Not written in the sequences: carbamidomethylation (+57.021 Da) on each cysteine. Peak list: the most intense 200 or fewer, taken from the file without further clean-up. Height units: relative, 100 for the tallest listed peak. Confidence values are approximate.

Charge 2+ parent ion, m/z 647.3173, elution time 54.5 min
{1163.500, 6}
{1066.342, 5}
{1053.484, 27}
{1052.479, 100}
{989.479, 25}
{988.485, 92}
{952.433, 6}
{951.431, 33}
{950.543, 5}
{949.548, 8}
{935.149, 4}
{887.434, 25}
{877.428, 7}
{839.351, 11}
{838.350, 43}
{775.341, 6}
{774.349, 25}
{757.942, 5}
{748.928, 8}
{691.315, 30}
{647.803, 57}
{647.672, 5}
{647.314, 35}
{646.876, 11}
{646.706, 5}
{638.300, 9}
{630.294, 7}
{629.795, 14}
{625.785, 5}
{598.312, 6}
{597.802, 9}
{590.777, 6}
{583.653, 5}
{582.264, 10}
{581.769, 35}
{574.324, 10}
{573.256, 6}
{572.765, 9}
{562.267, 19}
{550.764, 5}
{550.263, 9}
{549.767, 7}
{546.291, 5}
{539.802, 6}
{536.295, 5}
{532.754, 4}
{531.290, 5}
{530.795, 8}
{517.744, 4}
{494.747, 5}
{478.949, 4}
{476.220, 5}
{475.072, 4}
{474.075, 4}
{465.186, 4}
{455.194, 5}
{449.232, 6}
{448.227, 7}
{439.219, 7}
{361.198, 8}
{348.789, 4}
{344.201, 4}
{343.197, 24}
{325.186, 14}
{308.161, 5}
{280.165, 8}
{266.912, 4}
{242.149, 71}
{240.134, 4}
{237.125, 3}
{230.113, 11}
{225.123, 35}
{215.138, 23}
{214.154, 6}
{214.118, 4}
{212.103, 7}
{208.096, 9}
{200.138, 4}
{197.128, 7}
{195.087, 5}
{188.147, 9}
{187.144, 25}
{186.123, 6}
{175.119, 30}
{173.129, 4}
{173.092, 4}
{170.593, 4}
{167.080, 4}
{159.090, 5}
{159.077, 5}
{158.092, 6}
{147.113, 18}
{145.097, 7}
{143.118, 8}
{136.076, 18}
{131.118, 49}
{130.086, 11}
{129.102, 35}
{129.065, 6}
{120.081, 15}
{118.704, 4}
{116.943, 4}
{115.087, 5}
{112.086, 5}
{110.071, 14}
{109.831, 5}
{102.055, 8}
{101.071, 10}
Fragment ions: 101.07 (immonium Q), 102.06 (immonium E), 112.09 (immonium R-NH3), 158.09 (y1-NH3), 159.09 (immonium W), 175.12 (y1), 187.14 (internal TL-CO), 188.15 (internal TL-CO iso1), 197.13 (internal TL-H2O), 212.10 (internal QT-H2O), 214.15 (a2), 215.14 (internal TL), 225.12 (b2-NH3), 230.11 (internal QT), 242.15 (b2), 325.19 (b3-H2O), 343.20 (b3), 344.20 (b3 iso1), 361.20 (y2), 448.23 (y3), 476.22 (y7(2+)), 562.27 (y4), 581.77 (y9-H2O(2+)), 590.78 (y9(2+)), 647.31 (parent(2+)), 691.32 (y5), 774.35 (y6-CH4SO), 838.35 (y6), 839.35 (y6 iso1), 887.43 (y7-CH4SO), 951.43 (y7), 952.43 (y7 iso1), 988.49 (y8-CH4SO), 1052.48 (y8), 1053.48 (y8 iso1)
Candidate: IQTLM(ox)ENSWR
Posterior probability: 99%
Modifications: oxidation on M5
Error: +1.3 ppm
Explained intensity: 56%
Taxon: Marchantia polymorpha

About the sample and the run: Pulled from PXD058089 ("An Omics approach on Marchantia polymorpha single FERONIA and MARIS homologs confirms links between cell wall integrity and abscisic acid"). Sample species: Marchantia polymorpha. Sample conditions: run type: fraction series; material: thallus with rhizoids; pooled conditions: Tak-1, Tak-2, Mpfer-1, Mpmri-1; extract: strong cation exchange fractionation; fraction: SCX fraction 8. Protease for the digest: trypsin. Instrument: Q Exactive Plus (fragmentation by HCD).